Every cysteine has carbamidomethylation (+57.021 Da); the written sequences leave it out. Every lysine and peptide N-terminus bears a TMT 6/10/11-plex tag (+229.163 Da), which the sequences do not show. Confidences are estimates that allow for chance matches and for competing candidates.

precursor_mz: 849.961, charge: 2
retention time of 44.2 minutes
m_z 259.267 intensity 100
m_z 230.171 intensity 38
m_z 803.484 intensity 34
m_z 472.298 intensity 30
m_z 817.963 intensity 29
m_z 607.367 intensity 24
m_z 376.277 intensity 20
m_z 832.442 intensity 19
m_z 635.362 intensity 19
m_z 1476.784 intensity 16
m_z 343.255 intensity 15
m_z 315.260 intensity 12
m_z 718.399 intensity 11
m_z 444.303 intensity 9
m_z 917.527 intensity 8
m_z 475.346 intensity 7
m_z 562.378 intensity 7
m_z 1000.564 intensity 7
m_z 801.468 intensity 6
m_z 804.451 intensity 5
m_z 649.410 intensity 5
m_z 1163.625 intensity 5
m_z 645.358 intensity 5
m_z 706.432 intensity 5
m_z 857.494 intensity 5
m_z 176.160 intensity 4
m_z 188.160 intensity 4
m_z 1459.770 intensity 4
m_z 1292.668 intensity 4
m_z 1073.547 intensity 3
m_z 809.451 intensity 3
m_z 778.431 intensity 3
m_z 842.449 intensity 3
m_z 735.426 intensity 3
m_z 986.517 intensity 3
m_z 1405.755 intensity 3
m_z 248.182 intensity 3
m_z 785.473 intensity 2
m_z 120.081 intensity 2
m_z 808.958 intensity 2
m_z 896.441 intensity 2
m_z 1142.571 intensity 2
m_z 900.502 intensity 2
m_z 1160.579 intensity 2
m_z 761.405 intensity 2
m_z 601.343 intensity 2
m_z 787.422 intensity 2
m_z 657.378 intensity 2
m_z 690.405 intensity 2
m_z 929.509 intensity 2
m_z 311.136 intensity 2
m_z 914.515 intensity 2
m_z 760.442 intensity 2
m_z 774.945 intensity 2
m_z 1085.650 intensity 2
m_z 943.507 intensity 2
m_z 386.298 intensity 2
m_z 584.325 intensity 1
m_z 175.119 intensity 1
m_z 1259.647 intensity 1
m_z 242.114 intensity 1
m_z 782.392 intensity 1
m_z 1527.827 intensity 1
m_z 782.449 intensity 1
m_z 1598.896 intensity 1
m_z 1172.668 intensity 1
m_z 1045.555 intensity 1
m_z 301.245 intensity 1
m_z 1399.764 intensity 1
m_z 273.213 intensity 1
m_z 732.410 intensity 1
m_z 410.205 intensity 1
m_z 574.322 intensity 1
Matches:
1. LEYM[Oxidation]NPGSSVK (prob. 0.99)
Modified residues: oxidation on M4; Backbone bonds with an ion: 10 of 10; Protein: Cysteine synthase (cysK, P37887); Protein's organism: Bacillus subtilis
Peak identities:
m/z 230.171: cleaved tag
m/z 803.484: y6
m/z 472.298: b2
m/z 817.963: precursor-CH4SO^2
m/z 607.367: a3
m/z 376.277: y1
m/z 832.442: b5-CH4SO
m/z 635.362: b3
m/z 343.255: b1
m/z 315.260: a1
m/z 718.399: b4-CH4SO
m/z 444.303: a2
m/z 917.527: y7
m/z 475.346: y2
m/z 562.378: y3
m/z 1000.564: y8-CH4SO
m/z 649.410: y4
m/z 1163.625: y9-CH4SO
m/z 706.432: y5
m/z 1292.668: y10-CH4SO
m/z 1073.547: b8-CH4SO
m/z 986.517: b7-CH4SO
m/z 785.473: y6-H2O
m/z 896.441: b5
m/z 900.502: y7-NH3
m/z 1160.579: b9-CH4SO
m/z 1259.647: b10-CH4SO
m/z 242.114: int(PGS)
m/z 782.392: b4

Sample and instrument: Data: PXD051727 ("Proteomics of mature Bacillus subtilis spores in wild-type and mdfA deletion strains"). The sample is from Bacillus subtilis PY79. Conditions of this sample: strain: PY79; material: mature spores; extract: high pH reversed-phase peptide fraction; fraction: 4. Proteins were cut into peptides with trypsin. Spectra were acquired on Orbitrap Fusion.